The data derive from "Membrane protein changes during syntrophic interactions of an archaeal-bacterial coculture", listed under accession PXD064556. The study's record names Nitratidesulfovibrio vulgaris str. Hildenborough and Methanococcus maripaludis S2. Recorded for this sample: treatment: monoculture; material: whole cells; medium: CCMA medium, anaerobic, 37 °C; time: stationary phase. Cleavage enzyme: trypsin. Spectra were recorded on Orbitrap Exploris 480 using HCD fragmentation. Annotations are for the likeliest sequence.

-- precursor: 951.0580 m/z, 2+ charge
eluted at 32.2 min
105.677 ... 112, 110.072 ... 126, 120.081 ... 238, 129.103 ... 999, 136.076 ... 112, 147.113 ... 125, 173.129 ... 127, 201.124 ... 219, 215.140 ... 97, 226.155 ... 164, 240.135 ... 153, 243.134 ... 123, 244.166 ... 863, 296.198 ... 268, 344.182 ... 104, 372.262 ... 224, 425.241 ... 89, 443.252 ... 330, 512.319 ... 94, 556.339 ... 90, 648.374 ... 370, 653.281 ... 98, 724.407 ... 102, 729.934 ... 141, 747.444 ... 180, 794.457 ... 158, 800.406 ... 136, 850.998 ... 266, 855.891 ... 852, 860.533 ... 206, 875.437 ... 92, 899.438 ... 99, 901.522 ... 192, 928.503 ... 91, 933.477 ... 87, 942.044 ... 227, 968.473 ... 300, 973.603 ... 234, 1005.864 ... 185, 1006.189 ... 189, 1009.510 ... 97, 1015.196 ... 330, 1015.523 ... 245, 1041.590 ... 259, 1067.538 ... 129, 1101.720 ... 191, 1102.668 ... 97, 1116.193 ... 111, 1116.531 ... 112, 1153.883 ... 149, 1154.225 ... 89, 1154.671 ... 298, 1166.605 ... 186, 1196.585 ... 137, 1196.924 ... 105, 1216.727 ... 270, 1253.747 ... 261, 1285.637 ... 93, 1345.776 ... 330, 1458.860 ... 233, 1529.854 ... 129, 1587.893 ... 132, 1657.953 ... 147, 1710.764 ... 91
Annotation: 147.11: y1+ +K, 244.17: y2+ +P, 372.26: y3+ +K, 648.37: y5+ +FE, 747.44: y6+ +V, 860.53: y7+ +L, 973.60: y8+ +L, 1216.73: y10+ +DK, 1345.78: y11+ +E, 1458.86: y12+ +L, 729.93: y12++, 1587.89: y13+ +E, 794.46: y13++, 851.00: y14++ +I, 901.52: y15++ +T, 201.12: b2+ +VT, 443.25: b4+ +IE, 556.34: b5+ +L, 800.41: b7+ +ED, 928.50: b8+ +K, 1041.59: b9+ +L, 1154.67: b10+ +L, 1253.75: b11+ +V, 1529.85: b13+ +FE, 1657.95: b14+ +K, 129.10: y1-H2O+, 226.16: y2-H2O+, 296.20: b3-H2O+, 425.24: b4-H2O+, 173.13: a2+, 942.04: prec-H2O++, 215.14: TI internal, 243.13: IE internal, 344.18: TIE internal, 120.08: imm. F
Top candidate: VTIELEDKLLVFEKPK [0.99]
Modified residues: none
Formula: C89H149N19O26
Calculated monoisotopic mass: 1900.0921 Da
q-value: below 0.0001
Protein's organism: Methanococcus maripaludis
Neutral mass: 1900.101 Da
Order not fixed by the main ion series: F12-E13